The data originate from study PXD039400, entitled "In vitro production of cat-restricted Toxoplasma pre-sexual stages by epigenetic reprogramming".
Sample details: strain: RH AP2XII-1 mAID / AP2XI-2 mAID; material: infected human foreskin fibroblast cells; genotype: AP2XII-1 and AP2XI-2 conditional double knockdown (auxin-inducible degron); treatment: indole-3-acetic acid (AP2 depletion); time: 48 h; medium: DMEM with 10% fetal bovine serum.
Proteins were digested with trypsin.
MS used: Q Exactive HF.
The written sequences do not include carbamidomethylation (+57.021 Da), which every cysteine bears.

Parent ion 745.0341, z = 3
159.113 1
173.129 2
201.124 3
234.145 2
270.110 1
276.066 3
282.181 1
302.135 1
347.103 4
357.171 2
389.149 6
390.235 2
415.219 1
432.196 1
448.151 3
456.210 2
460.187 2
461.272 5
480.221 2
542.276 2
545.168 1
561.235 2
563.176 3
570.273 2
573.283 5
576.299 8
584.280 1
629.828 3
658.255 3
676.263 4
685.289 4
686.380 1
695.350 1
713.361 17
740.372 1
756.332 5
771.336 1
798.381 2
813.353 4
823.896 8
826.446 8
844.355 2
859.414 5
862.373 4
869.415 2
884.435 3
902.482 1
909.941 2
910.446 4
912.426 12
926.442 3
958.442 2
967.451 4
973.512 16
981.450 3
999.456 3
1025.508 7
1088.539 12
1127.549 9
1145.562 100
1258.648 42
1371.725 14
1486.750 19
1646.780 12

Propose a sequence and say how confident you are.
LSVDTACDLIGDFLHDAGVSK
Posterior probability: 99%

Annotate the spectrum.
1145.562: b11+, 1258.648: y12+, 1486.750: y14+, 713.361: y7+, 973.512: y9+, 1371.725: y13+, 1088.539: b10+, 1646.780: y15+, 1127.549: b11-H2O+, 823.896: y15++, 576.299: y6+, 826.446: y8+, 389.149: int CDL, 573.283: y11++, 461.272: y5+, 859.414: y16++, 967.451: y18++, 862.373: b8+, 910.446: y17++ isotope, 347.103: int ACD, 629.828: y12++, 448.151: int DTAC, 276.066: int CD, 201.124: b2+, 460.187: int ACDL, 234.145: y2+, 390.235: y4+, 909.941: y17++, 958.442: y18-H2O++, 173.129: a2+, 844.355: b8-H2O+, 695.350: y7-H2O+, 415.219: b4+, 282.181: b3-H2O+, 302.135: int SVD

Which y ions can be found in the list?
y2, y4, y5, y6, y7, y8, y9, y11, y12, y13, y14, y15, y16, y17 and y18.